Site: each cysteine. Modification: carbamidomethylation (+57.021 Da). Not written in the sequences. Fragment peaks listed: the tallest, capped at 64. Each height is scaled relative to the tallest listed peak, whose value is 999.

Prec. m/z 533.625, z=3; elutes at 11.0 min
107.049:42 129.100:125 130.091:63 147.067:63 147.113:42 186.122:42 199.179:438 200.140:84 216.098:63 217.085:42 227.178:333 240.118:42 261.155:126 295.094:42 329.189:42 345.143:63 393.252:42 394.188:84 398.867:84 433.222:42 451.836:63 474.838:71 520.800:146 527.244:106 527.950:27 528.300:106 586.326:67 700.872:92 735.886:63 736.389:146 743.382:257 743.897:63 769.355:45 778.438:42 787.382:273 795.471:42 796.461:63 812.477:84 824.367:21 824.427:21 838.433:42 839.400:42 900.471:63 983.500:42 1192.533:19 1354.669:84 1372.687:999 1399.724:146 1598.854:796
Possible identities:
- LLSQEKLPYHENK [0.95]
Modifications: none
Formula: C72H115N19O22
Monoisotopic mass: 1597.8464 Da
Intensity explained: 66%
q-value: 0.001
Residues the ladder does not order: S3-K6, P8-E11
Marked peaks:
107.049 42 unassigned
129.100 125 unassigned
130.091 63 unassigned
147.067 63 unassigned
147.113 42 y1
186.122 42 unassigned
199.179 438 a2
200.140 84 unassigned
216.098 63 int(SQ)
217.085 42 unassigned
227.178 333 b2
240.118 42 unassigned
261.155 126 y2
295.094 42 unassigned
329.189 42 unassigned
345.143 63 int(SQE)
393.252 42 unassigned
394.188 84 y6(2+)
398.867 84 unassigned
433.222 42 unassigned
451.836 63 unassigned
474.838 71 unassigned
520.800 146 unassigned
527.244 106 unassigned
527.950 27 parent-NH3(3+)
528.300 106 b9-NH3(2+)
586.326 67 unassigned
700.872 92 unassigned
735.886 63 unassigned
736.389 146 unassigned
743.382 257 y12(2+)
743.897 63 unassigned
769.355 45 y6-H2O
778.438 42 unassigned
787.382 273 y6
795.471 42 b7-NH3
796.461 63 unassigned
812.477 84 b7
824.367 21 unassigned
824.427 21 unassigned
838.433 42 unassigned
839.400 42 unassigned
900.471 63 y7
983.500 42 unassigned
1192.533 19 unassigned
1354.669 84 y11-H2O
1372.687 999 y11
1399.724 146 unassigned
1598.854 796 parent

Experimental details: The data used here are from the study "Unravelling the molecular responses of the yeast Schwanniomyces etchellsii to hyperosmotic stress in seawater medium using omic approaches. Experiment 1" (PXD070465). Sample details: organism: Schwanniomyces etchellsii; strain: CECT 11406; material: yeast cells. Enzymatic digestion was performed using trypsin. MS instrument: TripleTOF 6600+.